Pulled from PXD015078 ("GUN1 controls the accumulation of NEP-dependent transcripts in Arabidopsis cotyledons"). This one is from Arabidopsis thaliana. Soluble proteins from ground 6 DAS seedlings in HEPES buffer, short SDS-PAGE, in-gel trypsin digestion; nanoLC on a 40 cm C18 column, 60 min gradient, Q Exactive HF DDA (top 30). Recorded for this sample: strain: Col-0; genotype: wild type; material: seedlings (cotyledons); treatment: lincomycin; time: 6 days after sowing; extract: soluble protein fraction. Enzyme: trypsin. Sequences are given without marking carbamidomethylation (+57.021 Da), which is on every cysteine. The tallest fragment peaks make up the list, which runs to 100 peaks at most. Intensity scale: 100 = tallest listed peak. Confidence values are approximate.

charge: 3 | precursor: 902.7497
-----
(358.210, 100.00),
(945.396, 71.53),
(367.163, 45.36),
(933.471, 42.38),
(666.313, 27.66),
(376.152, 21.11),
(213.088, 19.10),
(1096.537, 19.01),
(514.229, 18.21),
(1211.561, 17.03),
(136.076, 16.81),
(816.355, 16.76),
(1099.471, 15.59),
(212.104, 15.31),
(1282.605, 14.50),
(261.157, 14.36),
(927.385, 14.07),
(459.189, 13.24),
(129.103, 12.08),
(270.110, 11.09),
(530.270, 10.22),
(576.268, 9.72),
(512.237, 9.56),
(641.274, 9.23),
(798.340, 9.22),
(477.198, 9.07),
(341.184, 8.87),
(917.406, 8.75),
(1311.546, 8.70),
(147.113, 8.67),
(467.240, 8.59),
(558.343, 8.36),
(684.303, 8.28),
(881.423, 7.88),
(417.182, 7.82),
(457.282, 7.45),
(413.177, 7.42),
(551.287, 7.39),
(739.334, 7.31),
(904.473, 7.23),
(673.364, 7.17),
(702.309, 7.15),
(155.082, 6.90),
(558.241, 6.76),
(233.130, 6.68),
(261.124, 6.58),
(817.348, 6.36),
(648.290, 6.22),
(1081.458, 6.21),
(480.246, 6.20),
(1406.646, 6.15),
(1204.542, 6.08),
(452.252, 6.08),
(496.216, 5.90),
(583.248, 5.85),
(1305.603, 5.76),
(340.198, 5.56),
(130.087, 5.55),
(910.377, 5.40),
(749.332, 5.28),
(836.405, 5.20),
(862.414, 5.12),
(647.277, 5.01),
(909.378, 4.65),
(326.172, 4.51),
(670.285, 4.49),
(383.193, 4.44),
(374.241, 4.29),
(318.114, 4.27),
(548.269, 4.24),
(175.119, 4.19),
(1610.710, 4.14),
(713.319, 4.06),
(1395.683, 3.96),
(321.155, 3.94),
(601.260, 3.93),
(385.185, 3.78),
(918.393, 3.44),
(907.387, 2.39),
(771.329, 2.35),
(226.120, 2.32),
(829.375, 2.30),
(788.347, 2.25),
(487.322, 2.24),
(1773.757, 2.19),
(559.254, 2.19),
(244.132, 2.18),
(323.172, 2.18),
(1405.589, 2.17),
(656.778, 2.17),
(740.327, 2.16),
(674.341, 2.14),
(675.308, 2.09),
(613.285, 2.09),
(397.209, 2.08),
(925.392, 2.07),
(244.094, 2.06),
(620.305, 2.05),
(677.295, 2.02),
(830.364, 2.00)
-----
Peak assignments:
147.113: y1
261.157: y2
358.210: y3
457.282: y4
673.364: y6
933.471: y8
467.240: y8²⁺
1096.537: y9
1211.561: y10
1282.605: y11
1395.683: y12
881.423: y16²⁺
413.177: b4
514.229: b5
601.260: b6
702.309: b7
816.355: b8
945.396: b9
1099.471: b11
1311.546: b13
1610.710: b16
1773.757: b17
129.103: y1-H2O
130.087: y1-NH3
244.132: y2-NH3
340.198: y3-H2O
341.184: y3-NH3
496.216: b5-H2O
583.248: b6-H2O
684.303: b7-H2O
798.340: b8-H2O
927.385: b9-H2O
1081.458: b11-H2O
647.277: b13-H2O²⁺
739.334: b15-H2O²⁺
385.185: a4
917.406: a9
155.082: PG internal
212.104: PN internal
213.088: PD internal
233.130: YP-CO internal
244.094: NE internal
261.124: YP internal
270.110: GPD internal
326.172: PDL internal
367.163: PGPD internal
376.152: DYP internal
383.193: GPDL internal
397.209: PDLA internal
477.198: PYDT internal
480.246: PGPDL internal
512.237: PDLAD internal
551.287: PGPDLA internal
576.268: PYDTV internal
136.076: Y immonium
Putative IDs:
#1 SSTHTSTNEPGPDLADYPYDTVPNK (99%)
PTMs: none
Formula: C116H172N30O45
Calculated mass: 2705.2093 Da
Precursor error: +6.6 ppm
Matched intensity: 76%
Bonds covered: 17 of 24
Precursor neutral mass: 2705.227 Da
Order not shown by the fragments: S1-H4, P10-G11, P12-D13, P18-Y19, D20-T21